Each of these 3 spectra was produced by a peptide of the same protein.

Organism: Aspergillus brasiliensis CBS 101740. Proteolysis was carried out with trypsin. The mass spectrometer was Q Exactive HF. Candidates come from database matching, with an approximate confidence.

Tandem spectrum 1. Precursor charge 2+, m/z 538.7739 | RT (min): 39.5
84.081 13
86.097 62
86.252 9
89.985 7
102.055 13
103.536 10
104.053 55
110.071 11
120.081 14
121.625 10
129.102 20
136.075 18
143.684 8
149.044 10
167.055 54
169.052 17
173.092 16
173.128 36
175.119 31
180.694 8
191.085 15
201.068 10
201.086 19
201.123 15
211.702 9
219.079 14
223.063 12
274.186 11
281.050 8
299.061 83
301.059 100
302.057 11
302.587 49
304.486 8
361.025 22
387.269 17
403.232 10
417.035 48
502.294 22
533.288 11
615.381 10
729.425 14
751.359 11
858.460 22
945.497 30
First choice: MSENLDIVR 99%
Interpreted peaks:
86.097,imm L/I
102.055,imm E
104.053,imm M
175.119,y1
191.085,a2
201.068,b2-H2O
219.079,b2
274.186,y2
387.269,y3
502.294,y4
615.381,y5
729.425,y6
858.460,y7
945.497,y8

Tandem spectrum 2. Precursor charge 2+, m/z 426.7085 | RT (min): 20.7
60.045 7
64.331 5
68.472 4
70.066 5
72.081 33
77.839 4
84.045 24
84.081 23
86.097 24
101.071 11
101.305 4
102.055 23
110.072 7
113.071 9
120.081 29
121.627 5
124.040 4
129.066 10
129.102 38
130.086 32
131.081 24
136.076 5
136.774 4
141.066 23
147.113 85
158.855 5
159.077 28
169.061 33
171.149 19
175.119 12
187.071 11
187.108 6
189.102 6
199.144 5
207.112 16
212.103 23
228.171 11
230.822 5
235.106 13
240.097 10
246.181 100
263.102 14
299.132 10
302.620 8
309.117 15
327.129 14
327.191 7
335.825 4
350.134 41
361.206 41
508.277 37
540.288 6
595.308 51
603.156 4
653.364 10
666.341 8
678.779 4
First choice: EGASFDVK 99%
Interpreted peaks:
60.045,imm S
72.081,imm V
84.045,imm E-H2O
84.081,imm K-NH3
101.071,int GA-CO
102.055,a1
120.081,imm F
129.066,int GA
129.102,y1-H2O
130.086,y1-NH3
147.113,y1
159.077,a2
169.061,b2-H2O
187.071,b2
207.112,int SF-CO
228.171,y2-H2O
235.106,int SF
240.097,b3-H2O
246.181,y2
263.102,int FD
327.129,b4-H2O
350.134,int SFD
361.206,y3
508.277,y4
595.308,y5
666.341,y6

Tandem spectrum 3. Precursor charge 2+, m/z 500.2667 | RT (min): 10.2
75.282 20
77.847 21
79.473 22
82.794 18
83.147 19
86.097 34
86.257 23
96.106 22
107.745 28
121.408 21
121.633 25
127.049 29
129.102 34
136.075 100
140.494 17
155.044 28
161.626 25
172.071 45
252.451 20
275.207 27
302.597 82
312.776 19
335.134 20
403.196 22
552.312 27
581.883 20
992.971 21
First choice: GNYINYKK 95%
Interpreted peaks:
86.097,imm L/I
129.102,y1-H2O
136.075,imm Y
155.044,b2-NH3
172.071,b2
275.207,y2
335.134,b3
552.312,y4

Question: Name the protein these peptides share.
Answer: Aconitate hydratase, mitochondrial (ASPBRDRAFT_40905, A0A1L9UNG2).

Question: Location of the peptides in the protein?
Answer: GNYINYKK (21-28), MSENLDIVR (29-37), EGASFDVK (726-733).

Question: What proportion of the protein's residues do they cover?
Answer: They cover 25 of 760 residues (3%).